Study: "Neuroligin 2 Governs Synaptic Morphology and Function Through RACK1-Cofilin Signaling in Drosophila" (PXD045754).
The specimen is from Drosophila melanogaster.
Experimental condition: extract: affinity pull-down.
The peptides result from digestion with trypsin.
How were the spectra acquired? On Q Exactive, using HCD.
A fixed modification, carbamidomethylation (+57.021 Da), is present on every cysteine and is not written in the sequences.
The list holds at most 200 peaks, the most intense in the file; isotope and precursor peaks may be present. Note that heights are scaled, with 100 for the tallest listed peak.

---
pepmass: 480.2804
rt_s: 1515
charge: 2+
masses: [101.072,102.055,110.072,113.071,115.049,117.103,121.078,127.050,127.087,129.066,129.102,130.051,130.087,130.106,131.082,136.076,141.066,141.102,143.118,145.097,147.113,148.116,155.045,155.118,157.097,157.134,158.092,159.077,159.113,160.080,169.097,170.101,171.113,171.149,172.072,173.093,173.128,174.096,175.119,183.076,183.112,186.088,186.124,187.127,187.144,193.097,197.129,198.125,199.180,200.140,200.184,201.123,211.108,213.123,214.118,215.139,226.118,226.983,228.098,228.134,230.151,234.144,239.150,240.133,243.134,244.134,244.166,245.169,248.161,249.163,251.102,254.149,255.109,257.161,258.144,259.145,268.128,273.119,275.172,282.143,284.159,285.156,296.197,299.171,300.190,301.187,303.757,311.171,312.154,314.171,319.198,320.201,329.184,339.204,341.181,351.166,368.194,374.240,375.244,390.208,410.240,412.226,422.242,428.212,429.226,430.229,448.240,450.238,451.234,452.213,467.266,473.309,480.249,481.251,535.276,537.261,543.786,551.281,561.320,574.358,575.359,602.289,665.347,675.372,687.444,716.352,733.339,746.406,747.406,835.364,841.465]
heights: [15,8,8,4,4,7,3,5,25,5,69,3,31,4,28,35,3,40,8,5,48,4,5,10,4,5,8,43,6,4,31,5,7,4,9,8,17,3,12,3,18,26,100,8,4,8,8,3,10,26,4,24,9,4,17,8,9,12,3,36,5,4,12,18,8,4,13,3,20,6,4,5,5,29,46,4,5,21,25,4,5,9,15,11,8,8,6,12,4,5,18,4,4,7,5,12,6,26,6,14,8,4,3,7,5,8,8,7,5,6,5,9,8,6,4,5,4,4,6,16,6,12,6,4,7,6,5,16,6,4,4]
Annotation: 147.113 y1 +K; 275.172 y2 +Q; 374.240 y3 +V; 473.309 y4 +V; 574.358 y5 +T; 687.444 y6 +L; 159.077 b2 +TG; 273.119 b3 +N; 129.102 y1-H2O; 130.087 y1-NH3; 257.161 y2-H2O; 258.144 y2-NH3; 141.066 b2-H2O; 255.109 b3-H2O; 368.194 b4-H2O; 131.082 a2; 285.156 int(GNL); 300.190 int(TVV); 311.171 int(NLT-H2O); 329.184 int(NLT); 101.072 imm. Q; 130.106 y1-H2O isotope; 148.116 y1 isotope; 160.080 b2 isotope; 259.145 y2-NH3 isotope; 375.244 y3 isotope; 575.359 y5 isotope
Top hit: TGNLTVVQK 0.99
Modifications: none
Formula: C41H74N12O14
Calculated mass: 958.5447 Da
Error: +1.6 ppm
Explained intensity: 32%
Bond coverage: 7 of 8
Protein: Aspartate aminotransferase, cytoplasmic (Got1, Q8IHB4)
Position in protein: 292-300
Taxon: Drosophila melanogaster
Precursor neutral mass: 958.546 Da